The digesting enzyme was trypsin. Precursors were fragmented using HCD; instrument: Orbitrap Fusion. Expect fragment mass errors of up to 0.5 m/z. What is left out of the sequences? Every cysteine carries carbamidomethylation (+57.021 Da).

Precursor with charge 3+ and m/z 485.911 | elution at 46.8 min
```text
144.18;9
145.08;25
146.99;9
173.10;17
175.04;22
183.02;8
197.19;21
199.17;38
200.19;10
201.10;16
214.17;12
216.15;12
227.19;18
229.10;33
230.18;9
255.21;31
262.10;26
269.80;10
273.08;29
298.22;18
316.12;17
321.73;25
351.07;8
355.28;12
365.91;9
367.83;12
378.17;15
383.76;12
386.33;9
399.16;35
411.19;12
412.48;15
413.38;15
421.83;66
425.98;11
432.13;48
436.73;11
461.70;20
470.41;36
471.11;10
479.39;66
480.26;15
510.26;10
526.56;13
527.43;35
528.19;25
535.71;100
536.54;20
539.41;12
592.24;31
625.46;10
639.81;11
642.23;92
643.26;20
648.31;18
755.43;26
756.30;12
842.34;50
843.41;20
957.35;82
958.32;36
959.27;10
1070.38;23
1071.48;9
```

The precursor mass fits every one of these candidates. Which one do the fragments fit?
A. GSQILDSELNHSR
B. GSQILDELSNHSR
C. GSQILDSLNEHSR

C = GSQILDSLNEHSR. Count the b and y ions that match: 16 for A, 14 for B and 19 for C.

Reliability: near certain, 99%
Ion assignments: 145.08 [b2], 175.04 [y1], 262.10 [y2], 273.08 [b3], 321.73 [y5++], 351.07 [b7++], 378.17 [y6++], 399.16 [y3], 421.83 [y7++], 479.39 [y8++], 528.19 [y4], 535.71 [y9++], 592.24 [y10++], 642.23 [y5], 643.26 [y5 isotope], 755.43 [y6], 756.30 [y6 isotope], 842.34 [y7], 843.41 [y7 isotope], 957.35 [y8], 958.32 [y8 isotope], 1070.38 [y9], 1071.48 [y9 isotope]